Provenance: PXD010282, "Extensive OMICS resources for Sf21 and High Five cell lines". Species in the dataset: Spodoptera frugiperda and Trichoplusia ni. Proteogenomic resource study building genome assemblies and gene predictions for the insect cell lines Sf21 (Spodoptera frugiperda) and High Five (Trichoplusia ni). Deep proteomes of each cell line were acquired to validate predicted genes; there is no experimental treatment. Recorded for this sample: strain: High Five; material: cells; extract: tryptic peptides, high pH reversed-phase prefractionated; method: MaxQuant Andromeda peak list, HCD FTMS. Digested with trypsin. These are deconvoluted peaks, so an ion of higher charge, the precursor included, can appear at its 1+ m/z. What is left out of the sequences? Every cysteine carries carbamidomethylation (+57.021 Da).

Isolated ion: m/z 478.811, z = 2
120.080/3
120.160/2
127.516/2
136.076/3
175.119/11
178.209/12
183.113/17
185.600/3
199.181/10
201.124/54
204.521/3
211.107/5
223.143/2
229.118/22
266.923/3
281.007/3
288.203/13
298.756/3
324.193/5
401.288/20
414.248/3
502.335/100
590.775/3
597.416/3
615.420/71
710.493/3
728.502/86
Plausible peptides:
1. EVLLTILR	99%
Chemical formula: C44H81N11O12
Calculated mass: 955.6066 Da
Explained intensity: 84%
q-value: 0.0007
Observed mass: 955.607 Da
Residues whose order the peaks leave open: E1-V2
Assignments:
| m/z | ion |
|---|---|
| 502.335 | y4 |
| 728.502 | y6 |
| 615.420 | y5 |
| 201.124 | a2 |
| 229.118 | b2 |
| 401.288 | y3 |
| 288.203 | y2 |
| 175.119 | y1 |
| 324.193 | b3-H2O |
| 211.107 | b2-H2O |
| 710.493 | y6-H2O |